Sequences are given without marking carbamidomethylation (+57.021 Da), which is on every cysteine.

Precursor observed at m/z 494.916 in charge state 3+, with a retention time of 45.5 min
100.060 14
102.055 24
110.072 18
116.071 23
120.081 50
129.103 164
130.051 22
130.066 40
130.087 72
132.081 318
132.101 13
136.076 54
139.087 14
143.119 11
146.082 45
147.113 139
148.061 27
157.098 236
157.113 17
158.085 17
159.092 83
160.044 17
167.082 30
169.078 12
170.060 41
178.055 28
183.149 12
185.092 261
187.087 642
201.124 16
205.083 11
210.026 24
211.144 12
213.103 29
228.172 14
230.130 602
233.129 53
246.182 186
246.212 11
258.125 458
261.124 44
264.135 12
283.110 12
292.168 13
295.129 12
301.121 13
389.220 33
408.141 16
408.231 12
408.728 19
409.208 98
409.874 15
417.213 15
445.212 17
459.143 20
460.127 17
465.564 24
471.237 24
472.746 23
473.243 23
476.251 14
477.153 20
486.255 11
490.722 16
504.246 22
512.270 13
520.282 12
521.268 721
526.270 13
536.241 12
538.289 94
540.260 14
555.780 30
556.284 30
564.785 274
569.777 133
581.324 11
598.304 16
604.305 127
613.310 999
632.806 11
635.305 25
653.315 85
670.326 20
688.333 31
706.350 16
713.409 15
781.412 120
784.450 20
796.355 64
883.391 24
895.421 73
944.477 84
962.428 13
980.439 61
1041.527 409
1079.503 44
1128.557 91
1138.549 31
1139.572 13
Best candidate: AWPSPYKDYEVK, probability 99%
Modified residues: none
Chemical formula: C71H99N15O20
Explained intensity: 72%
Cleavages seen: 10 of 11
Order taken from the database: Y9-E10
Assigned peaks: 102.055 (Imm-E) | 129.103 (y1-H2O) | 130.087 (y1-NH3) | 136.076 (Imm-Y) | 147.113 (y1) | 157.098 (int. PS-CO) | 159.092 (Imm-W) | 167.082 (int. PS-H2O) | 185.092 (int. PS) | 228.172 (y2-H2O) | 230.130 (a2) | 233.129 (int. PY-CO) | 246.182 (y2) | 258.125 (b2) | 261.124 (int. PY) | 292.168 (int. YK) | 389.220 (int. PYK) | 408.141 (int. DYE) | 409.208 (y10+++) | 445.212 (int. PSPY) | 471.237 (y11+++) | 472.746 (y7++) | 476.251 (int. SPYK) | 504.246 (int. PYKD) | 520.282 (y4-H2O) | 521.268 (y8++) | 538.289 (y4) | 555.780 (y9-H2O++) | 556.284 (y9-H2O++ 13C) | 564.785 (y9++) | 604.305 (y10-H2O++) | 613.310 (y10++) | 635.305 (y5-H2O) | 653.315 (y5) | 688.333 (int. PSPYKD) | 706.350 (y11++) | 781.412 (y6) | 796.355 (int. PYKDYE) | 944.477 (y7) | 1041.527 (y8) | 1128.557 (y9)

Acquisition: Species: Homo sapiens. Experimental condition: genotype: wild type. No protease step here; the peptides were measured undigested. MS/MS acquired on Orbitrap Exploris 480.